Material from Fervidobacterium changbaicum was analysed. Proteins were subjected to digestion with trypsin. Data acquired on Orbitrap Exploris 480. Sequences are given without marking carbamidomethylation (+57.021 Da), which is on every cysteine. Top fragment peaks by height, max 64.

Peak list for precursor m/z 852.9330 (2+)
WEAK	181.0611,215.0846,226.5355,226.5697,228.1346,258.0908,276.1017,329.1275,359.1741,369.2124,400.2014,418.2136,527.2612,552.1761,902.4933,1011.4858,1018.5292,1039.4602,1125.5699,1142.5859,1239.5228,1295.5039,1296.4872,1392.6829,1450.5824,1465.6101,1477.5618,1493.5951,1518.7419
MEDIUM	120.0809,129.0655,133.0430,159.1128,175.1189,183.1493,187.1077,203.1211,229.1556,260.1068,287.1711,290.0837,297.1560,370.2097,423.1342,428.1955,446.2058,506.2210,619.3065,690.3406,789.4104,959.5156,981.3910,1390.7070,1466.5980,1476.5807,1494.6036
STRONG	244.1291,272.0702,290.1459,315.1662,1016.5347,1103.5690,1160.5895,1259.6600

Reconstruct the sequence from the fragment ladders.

The precursor, m/z 852.9330 with charge state 2+, has neutral mass 1703.851 Da.

y ions, from the C-terminus, starting at water plus a proton (19.018):
y1 175.1189: +156.1011 = R
y2 290.1459: +115.0270 = D
y4 506.2210: +216.0751 = a gap that fits D + T, or E + S (order open)
y5 619.3065: +113.0855 = L/I
y6 690.3406: +71.0341 = A
y7 789.4104: +99.0698 = V
y8 902.4933: +113.0829 = L/I
y9 959.5156: +57.0223 = G
y10 1016.5347: +57.0191 = G
y11 1103.5690: +87.0343 = S
y12 1160.5895: +57.0205 = G
y13 1259.6600: +99.0705 = V
y14 1390.7070: +131.0470 = M
Gap from the last y ion to MH+: 314.15 = a gap that fits Q + W (order open)

The b ions, taken from the N-terminus, build up from a proton (1.007):
b2 187.1077: +186.1004 = a gap that fits S + V (order open)
b3 244.1291: +57.0214 = G
b4 315.1662: +71.0371 = A
b5 446.2058: +131.0396 = M

The steps fix [186.1004]GAMVGSGGLVAL[216.0751]DR, where a mass stands for residues that they leave open. L is written for L/I.

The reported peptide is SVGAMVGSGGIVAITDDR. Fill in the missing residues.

SV weighs 186.100, for the gap of 186.1004.
TD weighs 216.075, for the gap of 216.0751.
Peptide mass: 1703.851 Da (calculated).

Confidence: very strong, 99%
Marked peaks: 175.1189: y1, 290.1459: y2, 506.2210: y4, 619.3065: y5, 690.3406: y6, 789.4104: y7, 902.4933: y8, 959.5156: y9, 1016.5347: y10, 1103.5690: y11, 1160.5895: y12, 1259.6600: y13, 1390.7070: y14, 187.1077: b2, 244.1291: b3, 315.1662: b4, 446.2058: b5, 1142.5859: y12-H2O, 297.1560: b4-H2O, 428.1955: b5-H2O, 527.2612: b6-H2O, 159.1128: a2, 287.1711: a4, 418.2136: a5, 129.0655: int GA, 228.1346: int VGA, 260.1068: int GAM, 359.1741: int VGAM